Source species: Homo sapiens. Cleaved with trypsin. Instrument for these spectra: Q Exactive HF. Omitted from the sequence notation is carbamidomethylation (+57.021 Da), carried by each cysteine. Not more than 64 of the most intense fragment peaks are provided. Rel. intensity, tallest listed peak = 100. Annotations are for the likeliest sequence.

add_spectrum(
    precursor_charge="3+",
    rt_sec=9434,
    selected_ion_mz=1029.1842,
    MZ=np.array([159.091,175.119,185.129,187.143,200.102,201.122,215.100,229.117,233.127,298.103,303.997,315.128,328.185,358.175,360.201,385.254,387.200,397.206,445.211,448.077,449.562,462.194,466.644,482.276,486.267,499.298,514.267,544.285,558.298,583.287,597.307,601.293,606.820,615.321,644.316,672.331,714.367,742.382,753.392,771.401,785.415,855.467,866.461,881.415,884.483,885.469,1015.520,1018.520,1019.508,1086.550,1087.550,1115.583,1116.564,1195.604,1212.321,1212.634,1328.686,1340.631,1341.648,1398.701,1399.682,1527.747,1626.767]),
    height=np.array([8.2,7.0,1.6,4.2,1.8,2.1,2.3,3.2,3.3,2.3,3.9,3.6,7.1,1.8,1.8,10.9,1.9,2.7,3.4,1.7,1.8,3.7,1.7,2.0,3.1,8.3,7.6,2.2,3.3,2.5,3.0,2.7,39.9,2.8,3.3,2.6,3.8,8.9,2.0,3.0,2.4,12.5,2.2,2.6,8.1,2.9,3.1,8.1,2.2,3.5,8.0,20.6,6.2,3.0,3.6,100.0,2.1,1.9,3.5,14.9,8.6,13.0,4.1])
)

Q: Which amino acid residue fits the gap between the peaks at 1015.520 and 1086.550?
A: The match is alanine (A): gap 71.030, residue mass 71.037.

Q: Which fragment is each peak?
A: {"imm. W": 159.09, "y1": 175.12, "int(AI)": 185.13, "int(SL)": 201.12, "b2": 215.10, "int(DI)": 229.12, "b3": 328.19, "int(PPY)": 358.18, "y3": 385.25, "int(IWS)": 387.20, "int(MAIE)": 445.21, "y4-NH3": 482.28, "a4": 486.27, "y4": 499.30, "b4": 514.27, "y9++": 558.30, "b5-H2O": 583.29, "b5": 601.29, "y10++": 606.82, "y6": 742.38, "b7-H2O": 753.39, "b7": 771.40, "y7": 855.47, "b8": 884.48, "b9": 1015.52, "y8": 1018.52, "b10": 1086.55, "y9": 1115.58, "y10-NH3": 1195.60, "y10": 1212.63, "b12": 1328.69, "y12": 1398.70, "y13": 1527.75}

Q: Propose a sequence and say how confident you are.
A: {"VDIWSLGIMAIEMVEGEPPYLNENPLR": "very strong"}